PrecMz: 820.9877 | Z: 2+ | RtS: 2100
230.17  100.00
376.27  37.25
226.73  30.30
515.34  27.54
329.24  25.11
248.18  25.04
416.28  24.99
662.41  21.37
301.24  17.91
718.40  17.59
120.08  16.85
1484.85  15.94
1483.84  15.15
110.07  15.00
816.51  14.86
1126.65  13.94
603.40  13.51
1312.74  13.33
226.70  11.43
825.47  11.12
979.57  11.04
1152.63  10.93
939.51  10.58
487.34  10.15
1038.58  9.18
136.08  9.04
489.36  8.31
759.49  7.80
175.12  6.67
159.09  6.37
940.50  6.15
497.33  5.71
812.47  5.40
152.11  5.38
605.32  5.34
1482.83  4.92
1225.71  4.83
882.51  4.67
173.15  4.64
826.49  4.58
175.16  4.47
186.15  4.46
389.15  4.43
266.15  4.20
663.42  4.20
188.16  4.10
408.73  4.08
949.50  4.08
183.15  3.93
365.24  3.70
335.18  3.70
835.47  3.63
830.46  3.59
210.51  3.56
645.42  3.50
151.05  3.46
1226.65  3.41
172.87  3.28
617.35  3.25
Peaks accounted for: 376.27: y1 +K(+229.16) | 489.36: y2 +I | 603.40: y3 +N | 759.49: y5 +GV | 816.51: y6 +G | 979.57: y7 +Y | 1126.65: y8 +F | 1225.71: y9 +V | 1312.74: y10 +S | 329.24: b1 +(+229.16)-V | 416.28: b2 +S | 515.34: b3 +V | 662.41: b4 +F | 825.47: b5 +Y | 939.51: b7 +GG | 1038.58: b8 +V | 1152.63: b9 +N | 497.33: b3-H2O | 301.24: a1 | 487.34: a3 | 812.47: parent-NH3 2+ | 120.08: immonium F | 136.08: immonium Y | 230.17: tag ion | 663.42: b4 isotope | 940.50: b7 isotope
ID: (+229.16)-VSVFYGGVNIK(+229.16) (high, 99%)
Modifications: a TMT 6/10/11-plex tag on the N-terminus and a TMT 6/10/11-plex tag on K11 | Chemical formula: C72[13C]8H127N15[15N]2O19 | Precursor error: -5.8 ppm | Intensity explained: 65% | Bonds covered: 10 of 10 | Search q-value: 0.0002 | Order not fixed by the main ion series: none

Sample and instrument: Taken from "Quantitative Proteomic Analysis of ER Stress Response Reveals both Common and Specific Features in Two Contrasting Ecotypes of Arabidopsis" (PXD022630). The sample was prepared from Arabidopsis thaliana. Conditions of this sample: material: whole seedlings. For digestion, trypsin was used. Acquisition details: instrument Q Exactive, fragmentation HCD.